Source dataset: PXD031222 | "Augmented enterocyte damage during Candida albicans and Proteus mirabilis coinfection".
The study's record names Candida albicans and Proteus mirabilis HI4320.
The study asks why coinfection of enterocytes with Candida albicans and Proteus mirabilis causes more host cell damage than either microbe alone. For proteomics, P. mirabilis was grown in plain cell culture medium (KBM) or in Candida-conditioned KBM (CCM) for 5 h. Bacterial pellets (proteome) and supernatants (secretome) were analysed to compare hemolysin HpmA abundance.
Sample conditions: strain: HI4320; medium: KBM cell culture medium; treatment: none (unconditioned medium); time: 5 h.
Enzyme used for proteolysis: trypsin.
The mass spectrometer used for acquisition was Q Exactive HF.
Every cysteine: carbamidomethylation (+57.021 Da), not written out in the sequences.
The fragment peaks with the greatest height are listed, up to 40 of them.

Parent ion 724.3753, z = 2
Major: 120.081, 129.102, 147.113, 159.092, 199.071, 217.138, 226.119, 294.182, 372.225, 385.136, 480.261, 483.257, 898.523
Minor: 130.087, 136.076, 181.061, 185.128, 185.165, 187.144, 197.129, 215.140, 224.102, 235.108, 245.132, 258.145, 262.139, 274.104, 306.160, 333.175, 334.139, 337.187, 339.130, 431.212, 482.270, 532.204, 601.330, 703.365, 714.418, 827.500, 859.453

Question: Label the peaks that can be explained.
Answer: 147.113 (y1), 372.225 (y3), 601.330 (y5), 714.418 (y6), 827.500 (y7), 129.102 (y1-H2O), 130.087 (y1-NH3), 258.145 (y2-NH3), 482.270 (y4-H2O), 483.257 (y4-NH3), 199.071 (b2-H2O), 385.136 (b4-H2O), 532.204 (b5-H2O), 185.128 (internal AL), 187.144 (internal LT-CO), 197.129 (internal LT-H2O), 215.140 (internal LT), 226.119 (internal QP), 274.104 (internal SAD), 334.139 (internal ADF), 120.081 (immonium F)

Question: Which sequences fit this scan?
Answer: ESADFALLTQPQK
Certainty: 99%